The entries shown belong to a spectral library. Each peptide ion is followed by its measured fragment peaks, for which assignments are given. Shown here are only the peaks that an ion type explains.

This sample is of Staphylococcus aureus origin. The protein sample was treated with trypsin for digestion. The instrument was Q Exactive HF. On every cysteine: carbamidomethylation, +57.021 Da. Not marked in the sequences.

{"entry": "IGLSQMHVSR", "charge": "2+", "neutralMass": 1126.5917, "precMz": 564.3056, "x": [84.045,86.097,101.071,110.072,143.118,158.093,171.113,175.119,258.145,329.128,347.139,361.220,422.709,498.279,629.319,844.411,1014.518], "ab": [144,999,90,267,90,64,86,242,50,58,48,62,63,88,96,112,46], "ann": ["imm(Q-NH3)","imm(L/I)","imm(Q)","imm(H)","a2","y1-NH3","b2","y1","int. GLS","int. SQM-H2O","int. SQM","y3","y7²⁺","y4","y5","y7","y9"]}
Reliability: 99%

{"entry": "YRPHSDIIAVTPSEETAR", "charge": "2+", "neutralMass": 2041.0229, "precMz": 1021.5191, "x": [158.092,175.119,207.124,235.119,246.156,303.145,320.171,347.203,437.177,443.177,476.246,527.278,544.223,550.261,554.283,663.346,739.316,756.342,772.346,789.373,852.398,861.935,869.424,873.395,890.420,931.473,954.517,965.482,982.508,989.488,1012.513,1013.010,1053.546,1060.526,1124.620,1135.590,1152.616,1173.609,1225.669,1235.651,1253.662,1286.694,1401.721,1488.753,1566.791,1695.830,1722.864], "ab": [62,346,59,208,63,962,569,271,138,84,259,71,51,92,51,67,89,999,124,255,58,122,69,75,223,62,48,58,92,148,307,416,112,287,102,47,185,244,60,106,149,696,104,161,100,82,505], "ann": ["y1-NH3","y1","int. PH-CO","int. PH","y2","b2-NH3","b2","y3","int. PHSD","int. PSEE","y4","b9²⁺","int. PSEET","int. PHSDI","b4","int. PHSDII","b6-NH3","b6","y7-NH3","y7","b7-NH3","y16²⁺","b7","y8-NH3","y8","y17-NH3²⁺","a8","b8-NH3","b8","y9","precursor-H2O²⁺","precursor-NH3²⁺","b9","y10","a10","b10-NH3","b10","y11","a11","b11-H2O","b11","y12","y13","y14","b14","b15","y16"]}
Reliability: 99%

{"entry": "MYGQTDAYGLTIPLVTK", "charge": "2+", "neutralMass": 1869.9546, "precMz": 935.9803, "x": [129.102,130.086,136.076,147.113,230.150,248.160,254.150,267.116,270.108,272.160,287.135,288.119,295.111,310.212,347.229,349.150,352.132,411.260,460.312,539.355,557.366,670.449,771.497,941.603,1104.667], "ab": [102,52,273,108,54,248,65,500,54,49,49,69,197,196,173,89,88,115,46,56,999,70,76,138,66], "ann": ["y1-H2O","y1-NH3","imm(Y)","y1","y2-H2O","y2","int. GLT-H2O","a2","int. TDA-H2O","int. GLT","int. GQT","int. TDA","b2","int. PLV","y3","int. YGQ","b3","int. PLVT","y4","y5-H2O","y5","y6","y7","y9","y10"]}
Reliability: 99%

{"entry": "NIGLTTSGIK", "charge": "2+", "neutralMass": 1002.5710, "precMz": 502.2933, "x": [74.061,84.081,86.097,87.056,129.102,130.086,147.113,200.140,228.135,240.135,258.145,317.219,404.251,505.298,606.345,776.454], "ab": [44,144,999,135,244,112,194,587,136,41,75,71,54,43,61,112], "ann": ["imm(T)","imm(K-NH3)","imm(L/I)","a1","y1-H2O","y1-NH3","y1","a2","b2","int. SGI-H2O","int. SGI","y3","y4","y5","y6","y8"]}
Reliability: 98%